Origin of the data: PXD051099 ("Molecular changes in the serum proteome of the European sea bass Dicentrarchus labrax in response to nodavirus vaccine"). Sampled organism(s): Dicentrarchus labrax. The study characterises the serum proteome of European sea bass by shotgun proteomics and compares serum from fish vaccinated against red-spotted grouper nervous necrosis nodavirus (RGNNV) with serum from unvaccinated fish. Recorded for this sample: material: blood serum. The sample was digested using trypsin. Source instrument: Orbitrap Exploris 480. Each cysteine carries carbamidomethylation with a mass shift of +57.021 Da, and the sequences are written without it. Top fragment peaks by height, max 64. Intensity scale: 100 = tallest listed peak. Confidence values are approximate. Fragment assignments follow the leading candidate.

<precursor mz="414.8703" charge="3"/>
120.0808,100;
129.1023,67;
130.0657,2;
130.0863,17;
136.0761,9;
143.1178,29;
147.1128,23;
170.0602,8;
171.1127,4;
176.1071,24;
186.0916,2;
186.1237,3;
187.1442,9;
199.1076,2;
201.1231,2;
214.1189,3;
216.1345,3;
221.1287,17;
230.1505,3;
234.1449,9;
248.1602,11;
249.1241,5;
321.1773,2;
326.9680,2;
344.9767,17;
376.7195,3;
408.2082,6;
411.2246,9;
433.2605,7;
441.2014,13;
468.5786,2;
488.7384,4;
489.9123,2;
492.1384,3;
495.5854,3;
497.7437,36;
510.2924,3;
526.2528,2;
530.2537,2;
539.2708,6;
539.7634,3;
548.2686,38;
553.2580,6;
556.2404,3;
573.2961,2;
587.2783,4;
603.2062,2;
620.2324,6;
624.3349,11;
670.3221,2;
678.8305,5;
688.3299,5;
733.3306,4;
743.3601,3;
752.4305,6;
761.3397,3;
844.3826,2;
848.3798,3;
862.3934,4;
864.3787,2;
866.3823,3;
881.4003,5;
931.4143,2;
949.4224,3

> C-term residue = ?
Residue: lysine (K).

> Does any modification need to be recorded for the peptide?
No modification to report.

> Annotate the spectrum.
147.1128 -> y1 +K, 234.1449 -> y2 +S, 321.1773 -> y3 +S, 408.2082 -> y4 +S, 881.4003 -> y8, 441.2014 -> y8^2+, 497.7437 -> y9^2+ +I, 548.2686 -> y10^2+ +T, 249.1241 -> b2 +FT, 129.1023 -> y1-H2O, 130.0863 -> y1-NH3, 216.1345 -> y2-H2O, 488.7384 -> y9-H2O^2+, 221.1287 -> a2, 201.1231 -> internal-IS, 120.0808 -> imm F

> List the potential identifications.
FTISRDDSSSK, very high

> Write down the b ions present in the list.
b2.

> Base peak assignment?
The identity of the m/z 120.0808 peak is imm F: the immonium ion of phenylalanine.

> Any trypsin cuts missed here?
1; cleavage was missed after R5.

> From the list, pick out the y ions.
y1, y2, y3, y4, y8, y9 and y10.